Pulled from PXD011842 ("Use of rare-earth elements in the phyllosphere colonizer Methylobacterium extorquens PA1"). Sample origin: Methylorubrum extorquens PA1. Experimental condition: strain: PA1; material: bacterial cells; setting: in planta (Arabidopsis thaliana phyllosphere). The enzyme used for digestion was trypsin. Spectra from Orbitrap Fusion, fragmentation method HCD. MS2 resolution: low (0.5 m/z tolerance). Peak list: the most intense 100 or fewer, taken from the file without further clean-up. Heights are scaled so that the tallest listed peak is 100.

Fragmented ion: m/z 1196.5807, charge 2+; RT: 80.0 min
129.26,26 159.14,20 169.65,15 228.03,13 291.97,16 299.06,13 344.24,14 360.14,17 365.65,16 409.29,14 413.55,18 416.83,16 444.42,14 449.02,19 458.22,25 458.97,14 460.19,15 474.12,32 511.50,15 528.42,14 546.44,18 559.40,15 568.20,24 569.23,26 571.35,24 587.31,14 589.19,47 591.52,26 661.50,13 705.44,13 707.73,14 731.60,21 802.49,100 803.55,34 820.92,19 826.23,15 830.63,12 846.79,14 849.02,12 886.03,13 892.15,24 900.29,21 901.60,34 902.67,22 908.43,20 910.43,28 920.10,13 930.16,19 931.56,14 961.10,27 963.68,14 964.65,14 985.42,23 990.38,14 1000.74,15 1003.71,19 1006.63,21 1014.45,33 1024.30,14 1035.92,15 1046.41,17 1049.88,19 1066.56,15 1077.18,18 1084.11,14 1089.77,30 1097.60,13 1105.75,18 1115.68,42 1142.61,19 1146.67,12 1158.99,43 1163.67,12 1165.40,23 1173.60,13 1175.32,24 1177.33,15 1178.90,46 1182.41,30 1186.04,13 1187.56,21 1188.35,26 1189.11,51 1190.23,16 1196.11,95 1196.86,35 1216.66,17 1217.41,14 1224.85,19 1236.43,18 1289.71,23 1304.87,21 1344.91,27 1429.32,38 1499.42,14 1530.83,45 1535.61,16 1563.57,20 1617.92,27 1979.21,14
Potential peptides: {"WSADMALSGEQTTLVSQINNAR": "99%"}
Calculated mass: 2391.1489 Da
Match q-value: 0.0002
Residues the ladder does not order: W1-D4, M5-L7, G9-E10, S16-Q17, N20-R22
Peak identities:
| m/z | ion |
|---|---|
| 802.49 | y7+ |
| 1530.83 | y14+ |
| 1115.68 | y10+ |
| 803.55 | y7+ isotope |
| 901.60 | y8+ |
| 1014.45 | y9+ |
| 474.12 | y4+ |
| 1344.91 | y12+ |
| 1617.92 | y15+ |
| 902.67 | y8+ isotope |
| 1187.56 | prec-H2O++ |
| 360.14 | y3+ |
| 1216.66 | y11+ |
| 460.19 | b4+ |
| 587.31 | y5+ |